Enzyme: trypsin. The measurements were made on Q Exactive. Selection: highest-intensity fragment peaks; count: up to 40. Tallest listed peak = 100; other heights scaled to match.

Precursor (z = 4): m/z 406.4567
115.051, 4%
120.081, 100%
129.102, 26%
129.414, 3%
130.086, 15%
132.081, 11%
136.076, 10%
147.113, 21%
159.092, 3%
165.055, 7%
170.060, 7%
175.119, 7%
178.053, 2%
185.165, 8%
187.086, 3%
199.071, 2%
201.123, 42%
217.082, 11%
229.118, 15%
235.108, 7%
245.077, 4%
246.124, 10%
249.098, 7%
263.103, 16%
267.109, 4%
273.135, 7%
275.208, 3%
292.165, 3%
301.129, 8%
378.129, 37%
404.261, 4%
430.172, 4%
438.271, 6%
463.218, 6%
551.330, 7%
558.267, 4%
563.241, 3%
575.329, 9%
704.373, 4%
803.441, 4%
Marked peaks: 147.113 = y1+; 275.208 = y2+; 438.271 = y3+; 575.329 = y4+; 704.373 = y5+; 803.441 = y6+; 263.103 = b2+; 378.129 = b3+; 129.102 = y1-H2O+; 130.086 = y1-NH3+; 235.108 = a2+; 199.071 = int(TD-H2O); 201.123 = int(DL-CO); 217.082 = int(TD); 229.118 = int(DL); 249.098 = int(EH-H2O); 267.109 = int(EH); 273.135 = int(HY-CO); 292.165 = int(YK); 301.129 = int(HY); 430.172 = int(EHY); 558.267 = int(EHYK); 120.081 = immonium F; 136.076 = immonium Y
First choice: FDDLTDLVEHYKK [0.99]
PTMs: none | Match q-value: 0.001 | Residues whose order the peaks leave open: F1-D2, L4-L7